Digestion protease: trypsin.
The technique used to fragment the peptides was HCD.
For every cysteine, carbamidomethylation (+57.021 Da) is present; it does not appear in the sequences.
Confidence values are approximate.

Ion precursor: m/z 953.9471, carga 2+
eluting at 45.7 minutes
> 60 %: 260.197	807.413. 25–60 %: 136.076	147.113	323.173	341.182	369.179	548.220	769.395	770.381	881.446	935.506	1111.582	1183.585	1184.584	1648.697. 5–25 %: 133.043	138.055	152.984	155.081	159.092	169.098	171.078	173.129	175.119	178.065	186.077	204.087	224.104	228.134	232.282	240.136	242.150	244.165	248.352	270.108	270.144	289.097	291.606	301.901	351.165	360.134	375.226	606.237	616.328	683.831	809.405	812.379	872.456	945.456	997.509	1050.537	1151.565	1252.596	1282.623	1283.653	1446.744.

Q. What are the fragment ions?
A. 147.113 [y1+], 260.197 [y2+], 270.108 [b3+], 341.182 [a4+], 351.165 [b4-H2O+], 369.179 [b4+], 375.226 [y3+], 548.220 [int PGMFD], 683.831 [y12++], 807.413 [y7+], 935.506 [y8+], 1050.537 [y9+], 1151.565 [y10+]

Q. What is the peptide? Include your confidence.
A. [Gln->pyro-Glu]-QGTVGDNTTDKPGMFDLK
Confidence: 99%

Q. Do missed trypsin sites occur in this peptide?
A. Missed sites: 0.